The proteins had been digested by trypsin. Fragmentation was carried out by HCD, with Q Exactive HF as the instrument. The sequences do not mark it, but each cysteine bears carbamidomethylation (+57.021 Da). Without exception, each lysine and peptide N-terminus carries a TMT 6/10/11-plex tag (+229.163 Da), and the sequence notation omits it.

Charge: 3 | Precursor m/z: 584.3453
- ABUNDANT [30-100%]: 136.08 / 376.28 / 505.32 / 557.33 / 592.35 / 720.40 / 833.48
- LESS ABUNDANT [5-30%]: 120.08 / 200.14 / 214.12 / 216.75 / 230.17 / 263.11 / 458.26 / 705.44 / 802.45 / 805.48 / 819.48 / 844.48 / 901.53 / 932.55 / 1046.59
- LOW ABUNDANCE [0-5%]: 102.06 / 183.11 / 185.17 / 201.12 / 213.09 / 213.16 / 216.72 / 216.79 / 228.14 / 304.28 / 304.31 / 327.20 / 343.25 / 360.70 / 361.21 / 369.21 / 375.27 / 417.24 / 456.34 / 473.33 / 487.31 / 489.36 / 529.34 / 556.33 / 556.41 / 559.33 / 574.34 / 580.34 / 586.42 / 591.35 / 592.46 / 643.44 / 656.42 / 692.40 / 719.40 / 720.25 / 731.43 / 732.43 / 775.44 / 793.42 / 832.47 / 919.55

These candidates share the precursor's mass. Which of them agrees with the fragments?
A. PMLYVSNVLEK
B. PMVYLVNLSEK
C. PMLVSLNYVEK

Choice B (PMVYLVNLSEK). Series b and y, matched ions: 4 for A, 11 for B and 3 for C.

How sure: secure
Peak annotations: 102.06 (imm(E)); 136.08 (imm(Y)); 183.11 (internal LS-18); 185.17 (internal LV-28); 200.14 (internal NL-28); 201.12 (internal LS); 213.16 (internal LV); 214.12 (internal VN); 228.14 (internal NL); 230.17 (whole tag); 327.20 (internal LVN); 376.28 (y1); 458.26 (b2); 487.31 (y2-18); 505.32 (y2); 529.34 (a3); 557.33 (b3); 574.34 (y3-18); 592.35 (y3); 705.44 (y4); 720.40 (b4); 802.45 (y5-17); 805.48 (a5); 819.48 (y5); 833.48 (b5); 901.53 (y6-17); 932.55 (b6); 1046.59 (b7)